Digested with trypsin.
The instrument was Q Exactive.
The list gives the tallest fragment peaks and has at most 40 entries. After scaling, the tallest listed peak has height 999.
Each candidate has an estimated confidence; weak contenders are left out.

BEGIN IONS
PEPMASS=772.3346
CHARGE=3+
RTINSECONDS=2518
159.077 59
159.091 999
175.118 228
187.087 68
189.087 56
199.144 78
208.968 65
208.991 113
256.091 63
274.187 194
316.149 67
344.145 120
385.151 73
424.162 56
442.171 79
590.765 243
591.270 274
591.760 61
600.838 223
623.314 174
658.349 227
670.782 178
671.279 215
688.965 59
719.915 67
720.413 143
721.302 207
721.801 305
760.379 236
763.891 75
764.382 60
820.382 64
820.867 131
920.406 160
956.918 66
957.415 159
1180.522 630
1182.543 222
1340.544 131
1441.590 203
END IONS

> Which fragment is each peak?
159.091 imm W, 1180.522 y9, 721.801 y11 2+ M+1, 591.270 y9 2+ M+1, 590.765 y9 2+, 760.379 y6, 175.118 y1, 671.279 y10 2+ M+1, 721.302 y11 2+, 1441.590 y11, 274.187 y2, 670.782 y10 2+, 623.314 y5, 920.406 y7, 957.415 b9-H2O, 1340.544 y10, 442.171 b4-H2O, 199.144 int(VV), 385.151 b3-H2O, 316.149 int(TDV), 956.918 y16 2+, 820.382 y13 2+, 159.077 int(GT), 189.087 a2

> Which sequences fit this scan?
ESWGTDVVTC(cam)PYC(cam)HGYEVR
Posterior probability: 99%

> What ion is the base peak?
m/z 159.091 is due to imm W, that is, the immonium ion of tryptophan.

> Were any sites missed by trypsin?
None present.

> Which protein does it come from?
Thioredoxin reductase (RAM_21455, A0A9R0NY33), residues 122 to 140.

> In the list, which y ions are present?
y1, y2, y5, y6, y7, y9, y10, y11, y13 and y16.